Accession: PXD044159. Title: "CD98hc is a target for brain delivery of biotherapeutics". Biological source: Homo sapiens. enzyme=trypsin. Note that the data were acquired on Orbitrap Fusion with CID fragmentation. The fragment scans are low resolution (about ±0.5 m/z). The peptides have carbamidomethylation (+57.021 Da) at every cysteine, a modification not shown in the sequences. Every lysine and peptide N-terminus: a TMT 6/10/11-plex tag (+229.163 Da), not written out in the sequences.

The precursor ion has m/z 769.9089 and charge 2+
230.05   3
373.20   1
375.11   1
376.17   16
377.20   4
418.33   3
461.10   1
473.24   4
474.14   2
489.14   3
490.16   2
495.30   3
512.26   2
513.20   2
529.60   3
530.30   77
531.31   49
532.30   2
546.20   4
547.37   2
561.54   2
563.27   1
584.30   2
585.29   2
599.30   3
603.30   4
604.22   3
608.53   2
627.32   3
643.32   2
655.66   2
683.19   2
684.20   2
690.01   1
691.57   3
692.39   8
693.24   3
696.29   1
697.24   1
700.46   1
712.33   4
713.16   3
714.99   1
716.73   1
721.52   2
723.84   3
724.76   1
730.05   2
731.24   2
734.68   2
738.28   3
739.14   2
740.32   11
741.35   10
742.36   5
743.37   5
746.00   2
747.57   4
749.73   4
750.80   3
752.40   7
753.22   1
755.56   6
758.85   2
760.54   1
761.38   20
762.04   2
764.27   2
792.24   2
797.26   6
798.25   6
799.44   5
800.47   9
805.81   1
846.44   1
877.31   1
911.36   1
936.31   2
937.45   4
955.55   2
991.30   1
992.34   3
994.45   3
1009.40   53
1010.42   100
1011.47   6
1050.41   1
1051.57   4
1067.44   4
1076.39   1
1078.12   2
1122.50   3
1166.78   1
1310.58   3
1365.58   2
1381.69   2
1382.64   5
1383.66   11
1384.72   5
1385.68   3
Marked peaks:
376.17 y1
377.20 y1+i
473.24 y2
489.14 b3
513.20 y3-NH3
530.30 y3
546.20 b4
547.37 b4+i
603.30 b5
627.32 y4-H2O
712.33 a6
740.32 b6
742.36 y5
797.26 b7
1009.40 b9
Match: GMAGGHGPDGPK
Probability correct: 0.99
PTMs: only the fixed ones
Molecular formula: C60[13C]8H109N17[15N]2O19S
Error: -2.9 ppm
Bonds covered: 8 of 11
Species: Homo sapiens
Neutral mass: 1537.803 Da